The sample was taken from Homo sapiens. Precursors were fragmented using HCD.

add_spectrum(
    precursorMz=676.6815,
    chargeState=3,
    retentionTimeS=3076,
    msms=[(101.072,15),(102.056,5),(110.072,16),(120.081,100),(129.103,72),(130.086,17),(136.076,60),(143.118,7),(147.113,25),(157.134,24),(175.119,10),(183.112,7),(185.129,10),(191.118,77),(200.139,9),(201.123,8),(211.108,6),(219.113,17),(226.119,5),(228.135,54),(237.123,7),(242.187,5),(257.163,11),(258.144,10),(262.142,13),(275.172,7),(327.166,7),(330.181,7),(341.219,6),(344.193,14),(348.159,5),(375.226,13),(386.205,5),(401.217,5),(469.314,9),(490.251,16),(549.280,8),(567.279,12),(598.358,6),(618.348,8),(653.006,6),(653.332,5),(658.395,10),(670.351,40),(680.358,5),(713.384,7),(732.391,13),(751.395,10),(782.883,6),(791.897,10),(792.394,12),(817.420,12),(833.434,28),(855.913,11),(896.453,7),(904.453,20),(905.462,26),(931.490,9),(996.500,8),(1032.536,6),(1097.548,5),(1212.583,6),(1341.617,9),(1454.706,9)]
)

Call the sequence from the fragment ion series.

Precursor m/z 676.6815 at 3+ works out to 2027.023 Da neutral mass.

y series from the C-terminal end, starting value H2O + H+ (19.018):
y1 147.113: +128.095 = K
y2 262.142: +115.029 = D
y3 375.226: +113.084 = L/I
y4 490.251: +115.025 = D
y5 618.348: +128.097 = K
y6 732.391: +114.043 = N
y7 833.434: +101.043 = T
y8 996.500: +163.066 = Y
y9 1097.548: +101.048 = T
y10 1212.583: +115.035 = D
y11 1341.617: +129.034 = E
y12 1454.706: +113.089 = L/I
Step from the final y ion to the whole peptide (MH+): 573.32 = an open gap

b ladder, starting at 1.007 for a proton, read from the N-terminus:
b2 219.113: +218.106 = possibly A + F (order not shown)
b(n) 931.490: +712.377 = an open gap
b(n) 1032.536: +101.046 = T

From b 219.113, y 1454.706 and the neutral mass: 355.22 = an open gap

Putting the steps together: <gap 218.106><gap 355.22>LEDTYTNKDLDK. This is not a full sequence. L = Leu or Ile.

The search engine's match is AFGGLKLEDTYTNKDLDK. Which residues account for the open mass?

The gap of 218.106 is AF, calculated 218.106.
The gap of 355.22 is GGLK, calculated 355.222.
Total: 2027.021 Da calculated, 2027.023 Da from the precursor.

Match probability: 0.99
Annotation: {"imm. E": 102.06, "imm. F": 120.08, "y1-H2O": 129.10, "y1-NH3": 130.09, "imm. Y": 136.08, "y1": 147.11, "a2": 191.12, "b2": 219.11, "int GGL": 228.14, "int LK": 242.19, "y2": 262.14, "int TNK": 344.19, "y3": 375.23, "y4": 490.25, "y9 2+": 549.28, "y5": 618.35, "y17 3+": 653.01, "y6": 732.39, "y13 2+": 791.90, "y13 2+ iso1": 792.39, "y7": 833.43, "y16-H2O 2+": 896.45, "y16 2+": 905.46, "b9": 931.49, "y8": 996.50, "b10": 1032.54, "y9": 1097.55, "y10": 1212.58, "y11": 1341.62, "y12": 1454.71}